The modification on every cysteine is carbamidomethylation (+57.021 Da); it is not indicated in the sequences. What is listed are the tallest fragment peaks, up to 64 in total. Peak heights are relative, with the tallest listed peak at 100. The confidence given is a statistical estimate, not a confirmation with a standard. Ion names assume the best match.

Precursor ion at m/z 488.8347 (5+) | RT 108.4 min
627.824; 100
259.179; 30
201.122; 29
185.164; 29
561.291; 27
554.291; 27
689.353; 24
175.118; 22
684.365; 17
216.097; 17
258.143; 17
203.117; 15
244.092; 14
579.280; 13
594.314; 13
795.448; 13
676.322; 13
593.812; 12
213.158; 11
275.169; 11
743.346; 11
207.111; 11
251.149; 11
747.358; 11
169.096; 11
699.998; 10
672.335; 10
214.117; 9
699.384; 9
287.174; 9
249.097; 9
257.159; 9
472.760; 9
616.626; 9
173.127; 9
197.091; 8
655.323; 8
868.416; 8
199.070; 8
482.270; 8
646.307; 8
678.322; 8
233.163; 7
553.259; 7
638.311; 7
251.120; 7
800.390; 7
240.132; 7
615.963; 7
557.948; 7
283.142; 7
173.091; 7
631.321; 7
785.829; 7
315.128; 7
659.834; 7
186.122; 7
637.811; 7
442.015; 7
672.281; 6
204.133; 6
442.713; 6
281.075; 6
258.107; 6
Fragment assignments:
275.17 → y2 +QK
747.36 → y6
442.71 → y7^2 +H
743.35 → y12^2
868.42 → y14^2 +HL
579.28 → y14^3
676.32 → y16^3 +YQ
700.00 → y17^3 +A
214.12 → b2 +VN
257.16 → y2-H2O
258.14 → y2-NH3
197.09 → b2-NH3
186.12 → a2
Possible sequences:
#1 VNEAYQHLFHM(+15.99)LGHSQQEQK, 0.90
Chemical formula: C106H158N32O33S; Backbone bonds with an ion: 8 of 19; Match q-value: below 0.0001; Neutral mass: 2439.137 Da

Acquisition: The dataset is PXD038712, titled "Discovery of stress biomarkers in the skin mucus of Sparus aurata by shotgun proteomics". Sample source (organism): Sparus aurata. Conditions of this sample: material: skin mucus; treatment: hypoxia. Digestion enzyme: trypsin. Data were collected on Q Exactive.